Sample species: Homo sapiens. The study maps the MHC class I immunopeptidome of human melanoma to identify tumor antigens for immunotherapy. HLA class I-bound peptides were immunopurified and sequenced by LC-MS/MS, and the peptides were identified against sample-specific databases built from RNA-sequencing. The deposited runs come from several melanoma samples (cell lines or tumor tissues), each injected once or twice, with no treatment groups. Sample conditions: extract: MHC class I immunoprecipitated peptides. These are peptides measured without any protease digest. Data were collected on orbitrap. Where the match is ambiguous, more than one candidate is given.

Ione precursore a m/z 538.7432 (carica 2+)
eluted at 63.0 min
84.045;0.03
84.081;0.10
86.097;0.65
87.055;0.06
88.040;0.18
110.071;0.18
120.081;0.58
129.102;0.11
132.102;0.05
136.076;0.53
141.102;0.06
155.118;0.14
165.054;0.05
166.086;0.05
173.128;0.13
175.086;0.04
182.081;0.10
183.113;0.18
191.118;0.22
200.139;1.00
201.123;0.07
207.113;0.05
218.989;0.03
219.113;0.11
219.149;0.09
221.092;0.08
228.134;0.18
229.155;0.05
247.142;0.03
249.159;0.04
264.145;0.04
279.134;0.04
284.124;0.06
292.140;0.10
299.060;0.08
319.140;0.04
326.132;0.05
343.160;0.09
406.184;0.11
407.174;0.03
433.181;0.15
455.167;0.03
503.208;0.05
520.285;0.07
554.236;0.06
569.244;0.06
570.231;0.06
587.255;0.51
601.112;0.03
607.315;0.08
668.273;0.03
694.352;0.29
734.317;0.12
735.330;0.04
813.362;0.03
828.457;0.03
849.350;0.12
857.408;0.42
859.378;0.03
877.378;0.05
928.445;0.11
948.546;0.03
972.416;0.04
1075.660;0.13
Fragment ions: imm(L/I) 86.10, a1 87.06, imm(D) 88.04, imm(H) 110.07, imm(F) 120.08, imm(Y) 136.08, y1 182.08, a2 200.14, b2 228.13, int. PGH 292.14, b3-17 326.13, b3 343.16, int. PGHN 406.18, y3 433.18, y5-17 570.23, y5 587.26, y6 734.32, y7 849.35
Proposed sequence: NIDFPGHNY - 99%
Modified residues: none
Elemental formula: C49H65N13O15
Calculated monoisotopic mass: 1075.4723 Da
Error: -0.4 ppm
From protein: P2X purinoceptor 7 (P2RX7, Q99572)
Location: 195-203
Species: Homo sapiens
Order not fixed by the main ion series: N1-I2, P5-G6, H7-N8